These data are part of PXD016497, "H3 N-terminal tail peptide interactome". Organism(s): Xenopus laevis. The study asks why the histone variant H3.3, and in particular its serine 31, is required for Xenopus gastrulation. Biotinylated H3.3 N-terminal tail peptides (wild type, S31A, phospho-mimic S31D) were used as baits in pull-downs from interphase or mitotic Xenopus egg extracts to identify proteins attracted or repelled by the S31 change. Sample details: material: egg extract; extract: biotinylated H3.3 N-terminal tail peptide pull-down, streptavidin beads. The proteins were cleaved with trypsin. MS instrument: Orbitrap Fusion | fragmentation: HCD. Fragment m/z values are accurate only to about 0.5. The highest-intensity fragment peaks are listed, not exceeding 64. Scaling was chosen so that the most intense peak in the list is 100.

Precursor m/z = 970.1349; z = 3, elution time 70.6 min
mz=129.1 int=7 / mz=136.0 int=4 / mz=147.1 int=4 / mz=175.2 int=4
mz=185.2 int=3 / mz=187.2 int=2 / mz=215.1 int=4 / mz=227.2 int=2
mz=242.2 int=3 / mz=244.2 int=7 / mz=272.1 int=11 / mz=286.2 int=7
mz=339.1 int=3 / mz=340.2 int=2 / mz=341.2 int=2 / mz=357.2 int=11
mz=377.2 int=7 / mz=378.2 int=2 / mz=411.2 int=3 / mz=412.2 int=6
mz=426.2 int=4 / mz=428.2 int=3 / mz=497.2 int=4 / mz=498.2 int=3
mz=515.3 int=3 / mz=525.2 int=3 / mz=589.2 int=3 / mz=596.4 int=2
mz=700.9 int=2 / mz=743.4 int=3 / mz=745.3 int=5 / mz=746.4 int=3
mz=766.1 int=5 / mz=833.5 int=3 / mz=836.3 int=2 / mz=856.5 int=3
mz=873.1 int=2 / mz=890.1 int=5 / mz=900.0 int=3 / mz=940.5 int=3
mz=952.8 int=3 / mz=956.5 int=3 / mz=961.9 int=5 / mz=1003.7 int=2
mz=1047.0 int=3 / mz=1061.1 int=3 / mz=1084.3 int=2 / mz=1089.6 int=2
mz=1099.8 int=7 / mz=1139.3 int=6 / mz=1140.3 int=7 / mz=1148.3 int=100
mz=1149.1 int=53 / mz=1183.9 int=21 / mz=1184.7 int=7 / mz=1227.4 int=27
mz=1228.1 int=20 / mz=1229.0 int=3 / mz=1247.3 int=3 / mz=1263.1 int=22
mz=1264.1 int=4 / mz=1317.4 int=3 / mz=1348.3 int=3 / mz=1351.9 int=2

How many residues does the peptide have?
A total of 27 residues.

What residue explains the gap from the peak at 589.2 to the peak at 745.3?
Observed 156.1, residue mass 156.1, matched to arginine (R).

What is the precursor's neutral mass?
2907.383 Da, obtained as 3 × (m/z − 1.00728).

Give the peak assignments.
136.0 (immonium Y); 175.2 (y1); 187.2 (a2); 215.1 (b2); 244.2 (a3); 272.1 (b3); 357.2 (a4); 377.2 (y3); 378.2 (y3 isotope); 525.2 (b6-H2O); 589.2 (y5); 596.4 (b7-H2O); 745.3 (y6); 746.4 (y6 isotope); 833.5 (y14 2+); 890.1 (y15 2+); 1089.6 (y9); 1099.8 (y19 2+); 1148.3 (y20 2+); 1183.9 (y21 2+); 1227.4 (y22 2+); 1263.1 (y23 2+)

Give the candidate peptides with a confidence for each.
VDGLASAPSSNMLNTVVYTQDRPDAMR
Estimated probability: 99%

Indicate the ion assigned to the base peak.
The peak at m/z 1148.3 is the ion y20 2+, which here means the last 20 residues (PSSNMLNTVVYTQDRPDAMR), charge 2+.

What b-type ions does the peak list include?
b2 and b3.

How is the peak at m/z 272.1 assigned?
m/z 272.1: b3, the first 3 residues (VDG), charge 1+.